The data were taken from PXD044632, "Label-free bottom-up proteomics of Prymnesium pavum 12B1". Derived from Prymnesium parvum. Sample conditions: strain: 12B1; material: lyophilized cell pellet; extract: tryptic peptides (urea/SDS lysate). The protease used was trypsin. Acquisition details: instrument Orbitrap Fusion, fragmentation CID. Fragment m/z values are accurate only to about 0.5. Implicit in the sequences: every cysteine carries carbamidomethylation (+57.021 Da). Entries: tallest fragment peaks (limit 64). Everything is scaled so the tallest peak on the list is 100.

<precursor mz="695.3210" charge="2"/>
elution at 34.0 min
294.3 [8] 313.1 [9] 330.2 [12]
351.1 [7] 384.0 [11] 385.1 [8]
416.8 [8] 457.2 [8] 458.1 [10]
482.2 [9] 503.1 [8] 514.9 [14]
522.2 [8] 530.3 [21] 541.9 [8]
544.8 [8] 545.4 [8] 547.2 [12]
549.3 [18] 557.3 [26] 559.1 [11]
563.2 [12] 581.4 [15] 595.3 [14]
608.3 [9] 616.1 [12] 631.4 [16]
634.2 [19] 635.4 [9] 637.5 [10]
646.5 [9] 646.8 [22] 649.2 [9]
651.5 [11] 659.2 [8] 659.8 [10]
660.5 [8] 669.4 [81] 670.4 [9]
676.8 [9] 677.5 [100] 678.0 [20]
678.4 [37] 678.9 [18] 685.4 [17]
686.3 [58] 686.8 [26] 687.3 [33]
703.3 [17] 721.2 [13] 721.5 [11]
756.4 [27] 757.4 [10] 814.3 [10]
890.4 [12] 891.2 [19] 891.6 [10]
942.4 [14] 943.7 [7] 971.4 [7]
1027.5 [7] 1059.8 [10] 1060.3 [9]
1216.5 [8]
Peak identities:
330.2: y(3)-NH3
563.2: b(6)
608.3: y(12)++
634.2: b(7)
635.4: b(7) iso1
669.4: y(6)
670.4: y(6) iso1
686.3: prec-H2O++
703.3: b(8)-H2O
721.2: b(8)
756.4: y(7)
757.4: y(7) iso1
942.4: y(9)
Ranking:
1. SSAAMDASPPQATR (90%)
Elemental formula: C55H92N18O22S | Monoisotopic mass: 1388.6354 Da | Mass error: -5.7 ppm | Intensity explained: 28% | Taxon: Prymnesium parvum | Neutral mass: 1388.627 Da | Residues whose order the peaks leave open: A3-M5, P9-R14